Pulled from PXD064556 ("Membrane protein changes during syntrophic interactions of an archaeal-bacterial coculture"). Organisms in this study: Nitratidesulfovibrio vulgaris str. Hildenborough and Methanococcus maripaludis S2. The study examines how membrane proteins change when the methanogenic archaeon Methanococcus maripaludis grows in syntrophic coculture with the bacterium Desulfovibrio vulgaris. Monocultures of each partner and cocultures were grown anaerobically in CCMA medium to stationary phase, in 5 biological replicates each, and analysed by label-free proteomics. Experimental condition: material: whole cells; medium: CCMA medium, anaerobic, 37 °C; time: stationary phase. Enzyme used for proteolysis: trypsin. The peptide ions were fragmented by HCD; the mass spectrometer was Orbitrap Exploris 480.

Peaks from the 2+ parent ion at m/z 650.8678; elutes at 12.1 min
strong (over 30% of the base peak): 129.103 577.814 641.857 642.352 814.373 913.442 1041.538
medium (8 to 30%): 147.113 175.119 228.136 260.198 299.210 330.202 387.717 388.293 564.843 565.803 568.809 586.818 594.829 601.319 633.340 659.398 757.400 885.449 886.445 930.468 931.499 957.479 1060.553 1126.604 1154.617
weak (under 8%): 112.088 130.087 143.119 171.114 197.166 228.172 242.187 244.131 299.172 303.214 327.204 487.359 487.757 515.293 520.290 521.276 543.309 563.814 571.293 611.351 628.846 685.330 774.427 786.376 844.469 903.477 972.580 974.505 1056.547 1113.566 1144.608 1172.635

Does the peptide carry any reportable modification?
None to report.

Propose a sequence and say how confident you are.
GDRELNEVKLK 99%

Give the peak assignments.
- immonium R-NH3, 112.09
- y(1)-H2O, 129.10
- y(1)-NH3, 130.09
- y(1), 147.11
- int. LN, 228.14
- int. VK, 228.17
- y(2)-H2O, 242.19
- y(2), 260.20
- y(3), 388.29
- y(4), 487.36
- b(9)++, 521.28
- y(9)++, 564.84
- b(10)-H2O++, 568.81
- b(10)++, 577.81
- precursor-H2O++, 641.86
- precursor-NH3++, 642.35
- b(6), 685.33
- a(7), 786.38
- b(7), 814.37
- a(8), 885.45
- b(8), 913.44
- y(8), 972.58
- b(9), 1041.54
- b(10), 1154.62

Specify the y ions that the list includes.
y1, y2, y3, y4, y8 and y9.

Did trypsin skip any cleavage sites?
After R3 and K9; 2 in total.

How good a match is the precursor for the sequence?
With a calculated m/z of 650.8646, the error comes to +4.9 ppm.

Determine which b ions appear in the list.
b6, b7, b8, b9 and b10.